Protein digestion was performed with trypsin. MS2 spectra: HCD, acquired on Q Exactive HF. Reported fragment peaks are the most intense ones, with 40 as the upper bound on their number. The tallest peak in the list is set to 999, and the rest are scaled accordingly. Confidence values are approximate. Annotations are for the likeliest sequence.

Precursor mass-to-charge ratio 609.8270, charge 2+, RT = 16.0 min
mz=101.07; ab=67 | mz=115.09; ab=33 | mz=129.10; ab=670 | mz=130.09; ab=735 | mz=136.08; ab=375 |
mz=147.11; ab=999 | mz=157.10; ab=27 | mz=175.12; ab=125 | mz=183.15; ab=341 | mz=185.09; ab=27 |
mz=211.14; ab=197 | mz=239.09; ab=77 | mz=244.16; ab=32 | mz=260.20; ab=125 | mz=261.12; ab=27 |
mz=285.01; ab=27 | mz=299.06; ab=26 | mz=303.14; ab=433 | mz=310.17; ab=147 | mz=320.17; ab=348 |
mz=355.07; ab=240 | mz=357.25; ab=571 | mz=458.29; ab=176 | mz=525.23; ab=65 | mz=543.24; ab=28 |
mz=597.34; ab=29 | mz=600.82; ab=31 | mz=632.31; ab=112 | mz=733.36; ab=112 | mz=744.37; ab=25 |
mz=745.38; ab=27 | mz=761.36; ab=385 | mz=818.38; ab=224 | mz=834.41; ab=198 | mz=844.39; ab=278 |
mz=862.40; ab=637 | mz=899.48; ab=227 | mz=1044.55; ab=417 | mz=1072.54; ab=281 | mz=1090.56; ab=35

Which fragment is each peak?
101.07 (imm(Q)) | 129.10 (y1-H2O) | 130.09 (y1-NH3) | 136.08 (imm(Y)) | 147.11 (y1) | 157.10 (internal-PS-CO) | 183.15 (internal-PI-CO) | 185.09 (internal-PS) | 211.14 (internal-PI) | 260.20 (y2) | 303.14 (b2-NH3) | 320.17 (b2) | 357.25 (y3) | 458.29 (y4) | 543.24 (internal-PSQET) | 600.82 (precursor-H2O 2+) | 632.31 (b5) | 733.36 (a6) | 761.36 (b6) | 834.41 (a7) | 844.39 (b7-H2O) | 862.40 (b7) | 899.48 (y8) | 1044.55 (a9) | 1072.54 (b9)

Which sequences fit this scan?
YRPSQETPIK
ID confidence: firm, 99%

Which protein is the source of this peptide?
Amine oxidase (PCOR1329_LOCUS6237, A0ABN9PY27, Prorocentrum cordatum), residues 635 to 644.

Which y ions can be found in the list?
y1, y2, y3, y4 and y8.

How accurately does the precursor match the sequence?
The calculated value is m/z 609.8275, and the resulting error is -0.8 ppm.

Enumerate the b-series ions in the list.
b2, b5, b6, b7 and b9.